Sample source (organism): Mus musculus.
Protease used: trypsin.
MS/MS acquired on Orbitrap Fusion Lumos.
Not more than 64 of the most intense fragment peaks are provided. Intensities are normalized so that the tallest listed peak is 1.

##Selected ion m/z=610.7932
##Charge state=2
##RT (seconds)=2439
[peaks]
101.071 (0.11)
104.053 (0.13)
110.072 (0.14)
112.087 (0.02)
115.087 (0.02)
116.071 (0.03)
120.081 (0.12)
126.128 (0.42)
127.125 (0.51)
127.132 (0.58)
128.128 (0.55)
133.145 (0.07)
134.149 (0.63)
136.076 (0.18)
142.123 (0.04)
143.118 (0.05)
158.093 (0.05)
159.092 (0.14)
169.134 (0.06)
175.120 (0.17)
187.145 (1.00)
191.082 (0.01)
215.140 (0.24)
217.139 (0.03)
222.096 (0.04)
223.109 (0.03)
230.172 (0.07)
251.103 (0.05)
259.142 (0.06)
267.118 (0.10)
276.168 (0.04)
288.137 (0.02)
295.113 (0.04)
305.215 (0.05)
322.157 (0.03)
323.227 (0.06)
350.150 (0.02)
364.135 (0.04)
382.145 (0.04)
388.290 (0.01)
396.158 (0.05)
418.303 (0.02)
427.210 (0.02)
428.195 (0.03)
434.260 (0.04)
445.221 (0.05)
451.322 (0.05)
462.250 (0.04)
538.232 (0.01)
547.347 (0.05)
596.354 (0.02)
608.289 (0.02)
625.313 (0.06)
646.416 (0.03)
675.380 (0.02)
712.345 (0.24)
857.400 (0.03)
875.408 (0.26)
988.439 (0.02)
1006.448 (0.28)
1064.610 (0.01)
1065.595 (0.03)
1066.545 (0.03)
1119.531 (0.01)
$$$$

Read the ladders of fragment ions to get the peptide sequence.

The neutral mass is 1219.572 Da for the 2+ precursor at m/z 610.7932.

We read the y series from the C-terminus, starting from water plus a proton (19.018):
y1 175.120: +156.102 = R
y2 276.168: +101.048 = T
y3 462.250: +186.082 = W
y4 625.313: +163.063 = Y
y5 712.345: +87.032 = S
y6 875.408: +163.063 = Y
y7 1006.448: +131.040 = M
y8 1119.531: +113.083 = L/I
The whole peptide (MH+) lies 101.05 above the last y ion, matching T

Result: TLMYSYWTR, 1219.570 Da (calculated). Telling L from I takes more than these masses.

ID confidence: firm, 99%
Annotated peaks:
m/z 104.053: immonium M
m/z 112.087: immonium R-NH3
m/z 136.076: immonium Y
m/z 158.093: y1-NH3
m/z 159.092: immonium W
m/z 175.120: y1
m/z 187.145: a2
m/z 215.140: b2
m/z 223.109: int YS-CO
m/z 251.103: int YS
m/z 259.142: y2-NH3
m/z 267.118: int MY-CO
m/z 276.168: y2
m/z 288.137: int WT
m/z 295.113: int MY
m/z 322.157: int YW-CO
m/z 350.150: int YW
m/z 364.135: int MYS-H2O
m/z 382.145: int MYS
m/z 445.221: y3-NH3
m/z 462.250: y3
m/z 538.232: int SYWT
m/z 608.289: y4-NH3
m/z 625.313: y4
m/z 712.345: y5
m/z 857.400: y6-H2O
m/z 875.408: y6
m/z 988.439: y7-H2O
m/z 1006.448: y7
m/z 1119.531: y8